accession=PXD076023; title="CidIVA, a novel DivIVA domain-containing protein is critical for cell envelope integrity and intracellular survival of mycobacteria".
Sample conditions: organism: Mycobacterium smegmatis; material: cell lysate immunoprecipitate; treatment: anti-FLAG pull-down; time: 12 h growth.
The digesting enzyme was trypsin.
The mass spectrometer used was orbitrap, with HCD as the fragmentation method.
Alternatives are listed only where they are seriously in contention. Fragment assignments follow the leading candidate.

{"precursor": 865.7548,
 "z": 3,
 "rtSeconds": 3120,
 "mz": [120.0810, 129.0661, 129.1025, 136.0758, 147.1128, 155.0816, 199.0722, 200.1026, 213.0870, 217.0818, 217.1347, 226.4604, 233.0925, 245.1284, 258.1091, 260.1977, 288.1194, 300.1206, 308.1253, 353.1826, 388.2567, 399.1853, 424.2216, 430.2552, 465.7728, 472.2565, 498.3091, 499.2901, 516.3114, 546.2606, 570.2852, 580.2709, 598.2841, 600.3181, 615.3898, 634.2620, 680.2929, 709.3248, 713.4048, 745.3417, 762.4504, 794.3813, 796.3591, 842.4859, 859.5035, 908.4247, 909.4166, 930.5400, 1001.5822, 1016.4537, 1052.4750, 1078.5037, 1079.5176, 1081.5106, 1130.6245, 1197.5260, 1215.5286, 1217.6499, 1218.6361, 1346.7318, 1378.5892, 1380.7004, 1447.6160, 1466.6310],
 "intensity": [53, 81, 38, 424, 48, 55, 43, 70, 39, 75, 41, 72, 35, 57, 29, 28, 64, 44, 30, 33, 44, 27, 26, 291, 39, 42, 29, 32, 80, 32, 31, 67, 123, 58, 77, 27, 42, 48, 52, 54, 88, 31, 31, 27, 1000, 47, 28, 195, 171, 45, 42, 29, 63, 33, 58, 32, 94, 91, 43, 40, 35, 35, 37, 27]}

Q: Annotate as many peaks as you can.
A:
ion	m/z
y1 +K	147.1128
y2 +L	260.1977
y3 +Q	388.2567
y4 +Q	516.3114
y5 +V	615.3898
y6 +F	762.4504
y7 +P	859.5035
y7^2	430.2552
y8 +A	930.5400
y8^2	465.7728
y9 +A	1001.5822
y10 +E	1130.6245
y11 +S	1217.6499
y12 +Y	1380.7004
b2 +GA	129.0661
b3 +A	200.1026
b7	598.2841
b8 +F	745.3417
b9 +Y	908.4247
b11 +SG	1052.4750
b12 +Y	1215.5286
b13 +Y	1378.5892
y1-H2O	129.1025
y4-NH3	499.2901
y7-NH3	842.4859
y11-H2O^2	600.3181
b7-H2O	580.2709
b12-H2O	1197.5260
b14-H2O	1447.6160
a7	570.2852
SE-H2O internal	199.0722
PD internal	213.0870
SE internal	217.0818
PF-CO internal	217.1347
PF internal	245.1284
SEA internal	288.1194
PDS internal	300.1206
YSG internal	308.1253
PDSV internal	399.1853
PFVQ internal	472.2565
imm. F	120.0810
imm. Y	136.0758

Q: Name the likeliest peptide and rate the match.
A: {"GAAPDSVFYSGYYSEAAPFVQQLK": 0.99}

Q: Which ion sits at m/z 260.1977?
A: The signal at m/z 260.1977 corresponds to y2, namely the last 2 residues (LK), charge 1+.